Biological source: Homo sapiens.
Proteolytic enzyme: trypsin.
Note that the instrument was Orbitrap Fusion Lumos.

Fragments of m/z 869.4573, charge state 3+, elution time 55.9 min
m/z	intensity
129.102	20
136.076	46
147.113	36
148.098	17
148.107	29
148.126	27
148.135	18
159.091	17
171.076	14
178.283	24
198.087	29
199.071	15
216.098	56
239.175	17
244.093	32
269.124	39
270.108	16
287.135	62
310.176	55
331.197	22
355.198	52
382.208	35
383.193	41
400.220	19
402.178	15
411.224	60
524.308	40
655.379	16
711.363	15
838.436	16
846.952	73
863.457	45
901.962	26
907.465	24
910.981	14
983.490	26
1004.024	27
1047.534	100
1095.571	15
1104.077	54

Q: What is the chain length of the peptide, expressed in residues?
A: 22 residues.

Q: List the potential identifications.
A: QSALISWQPPRAEIENYVLTYK
Confidence in the match: 99%

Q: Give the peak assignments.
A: y1-H2O (129.102), immonium Y (136.076), y1 (147.113), immonium W (159.091), b2-H2O (198.087), b2-NH3 (199.071), b2 (216.098), int(EN) (244.093), b3-H2O (269.124), b3-NH3 (270.108), b3 (287.135), y2 (310.176), b4-H2O (382.208), b4-NH3 (383.193), b4 (400.220), int(SWQ) (402.178), y3 (411.224), y4 (524.308), y14-NH3++ (838.436), y14++ (846.952), p-H2O+++ (863.457), b16-H2O++ (901.962), b17-H2O++ (983.490), y16++ (1004.024), y17++ (1047.534), y18-NH3++ (1095.571), y18++ (1104.077)

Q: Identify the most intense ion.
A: m/z 1047.534 is assigned as y17++, that is, the last 17 residues (SWQPPRAEIENYVLTYK), charge 2+.

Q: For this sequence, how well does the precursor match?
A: With a calculated m/z of 869.4586, the error comes to -1.5 ppm.